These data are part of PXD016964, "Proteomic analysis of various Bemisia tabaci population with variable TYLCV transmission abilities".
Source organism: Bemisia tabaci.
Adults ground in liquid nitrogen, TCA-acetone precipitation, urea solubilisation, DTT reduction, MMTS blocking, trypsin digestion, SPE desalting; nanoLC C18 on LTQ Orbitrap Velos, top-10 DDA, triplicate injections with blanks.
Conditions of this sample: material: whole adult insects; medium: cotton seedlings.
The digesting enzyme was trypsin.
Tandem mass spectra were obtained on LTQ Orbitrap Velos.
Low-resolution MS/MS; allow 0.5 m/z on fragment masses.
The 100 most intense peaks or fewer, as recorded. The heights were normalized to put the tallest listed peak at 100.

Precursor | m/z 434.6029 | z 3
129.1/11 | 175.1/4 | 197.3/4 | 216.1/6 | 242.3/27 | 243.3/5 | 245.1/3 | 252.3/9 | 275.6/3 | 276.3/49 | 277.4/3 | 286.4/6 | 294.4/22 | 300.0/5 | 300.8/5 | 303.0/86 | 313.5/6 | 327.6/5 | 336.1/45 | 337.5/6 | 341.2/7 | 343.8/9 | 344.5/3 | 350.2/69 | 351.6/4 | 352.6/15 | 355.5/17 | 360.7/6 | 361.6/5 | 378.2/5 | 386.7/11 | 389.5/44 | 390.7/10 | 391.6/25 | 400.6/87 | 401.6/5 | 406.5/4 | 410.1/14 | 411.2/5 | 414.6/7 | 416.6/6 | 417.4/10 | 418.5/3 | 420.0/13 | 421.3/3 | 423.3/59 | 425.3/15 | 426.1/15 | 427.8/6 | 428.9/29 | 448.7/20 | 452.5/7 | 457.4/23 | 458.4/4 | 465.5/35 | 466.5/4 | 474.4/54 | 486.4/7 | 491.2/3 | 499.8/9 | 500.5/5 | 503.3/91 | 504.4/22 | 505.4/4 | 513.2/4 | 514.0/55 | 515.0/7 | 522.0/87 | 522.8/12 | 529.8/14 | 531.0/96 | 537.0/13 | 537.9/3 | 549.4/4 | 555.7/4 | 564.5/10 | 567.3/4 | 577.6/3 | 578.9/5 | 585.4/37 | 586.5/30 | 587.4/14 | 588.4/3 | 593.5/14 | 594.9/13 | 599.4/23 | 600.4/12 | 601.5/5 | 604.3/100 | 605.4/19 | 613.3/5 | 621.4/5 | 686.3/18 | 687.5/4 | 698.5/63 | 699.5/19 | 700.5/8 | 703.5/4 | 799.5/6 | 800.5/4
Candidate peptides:
- LKIPFVTNITR | 0.99
Formula: C61H104N16O15; Theoretical neutral mass: 1300.7867 Da; Mass error: +0.1 ppm; Explained intensity: 56%; Measured neutral mass: 1300.787 Da; Residues whose order the peaks leave open: none
Peak identities: 175.1: y1, 242.3: b2, 252.3: y4^2+, 276.3: y2, 303.0: y5^2+, 350.2: b6^2+, 389.5: y3, 400.6: b7^2+, 426.1: y7^2+, 428.9: p-H2O^3+, 457.4: b8^2+, 474.4: y8^2+, 503.3: y4, 504.4: y4 13C, 514.0: b9^2+, 531.0: y9^2+, 564.5: b10^2+, 594.9: y10^2+, 599.4: b5, 604.3: y5, 605.4: y5 13C, 698.5: b6, 699.5: b6 13C, 703.5: y6, 799.5: b7, 800.5: b7 13C